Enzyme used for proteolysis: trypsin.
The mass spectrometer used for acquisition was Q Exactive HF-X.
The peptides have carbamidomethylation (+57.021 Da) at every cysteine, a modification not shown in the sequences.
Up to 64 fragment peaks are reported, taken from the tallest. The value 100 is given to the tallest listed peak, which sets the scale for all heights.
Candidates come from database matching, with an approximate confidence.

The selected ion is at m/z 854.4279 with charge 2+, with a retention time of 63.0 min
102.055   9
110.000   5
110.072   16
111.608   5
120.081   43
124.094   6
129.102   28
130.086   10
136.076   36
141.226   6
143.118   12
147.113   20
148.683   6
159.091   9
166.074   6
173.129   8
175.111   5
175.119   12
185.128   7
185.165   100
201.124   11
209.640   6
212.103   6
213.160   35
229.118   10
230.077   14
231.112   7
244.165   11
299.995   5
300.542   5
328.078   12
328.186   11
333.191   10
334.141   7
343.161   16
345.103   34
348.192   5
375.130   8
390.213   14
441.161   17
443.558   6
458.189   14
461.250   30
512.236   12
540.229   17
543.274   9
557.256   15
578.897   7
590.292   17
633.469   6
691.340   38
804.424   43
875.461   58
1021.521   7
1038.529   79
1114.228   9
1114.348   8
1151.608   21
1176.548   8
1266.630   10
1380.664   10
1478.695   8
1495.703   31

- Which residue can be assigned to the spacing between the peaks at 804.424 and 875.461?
  The step is 71.037; alanine (A) has residue mass 71.037 and matches it.

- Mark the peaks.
  185.165 a2, 1038.529 y9, 875.461 y8, 804.424 y7, 691.340 y6, 136.076 Imm-Y, 213.160 b2, 345.103 int(DND), 1495.703 y13, 461.250 y4, 129.102 y1-H2O, 1151.608 y10, 147.113 y1, 540.229 b5-NH3, 590.292 y5, 343.161 int(IDN), 557.256 b5, 390.213 y3, 458.189 int(IDND), 230.077 int(DN), 328.186 b3, 201.124 int(ID-CO), 130.086 y1-NH3, 1266.630 y11, 333.191 y2, 229.118 int(ID), 159.091 Imm-W, 102.055 Imm-E, 185.128 int(AL), 348.192 int(LYA)

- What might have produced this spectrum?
  VIDNDLYALTEAGWK
Certainty: strong

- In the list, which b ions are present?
  b2, b3 and b5.

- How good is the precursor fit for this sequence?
  Error -6.0 ppm vs. calculated m/z 854.4331.

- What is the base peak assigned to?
  The identity of the m/z 185.165 peak is a2: the first 2 residues (VI), charge 1+, minus CO.

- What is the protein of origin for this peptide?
  Conserved protein (Rv0580c, O53777, Mycobacterium tuberculosis), residues 63 to 77.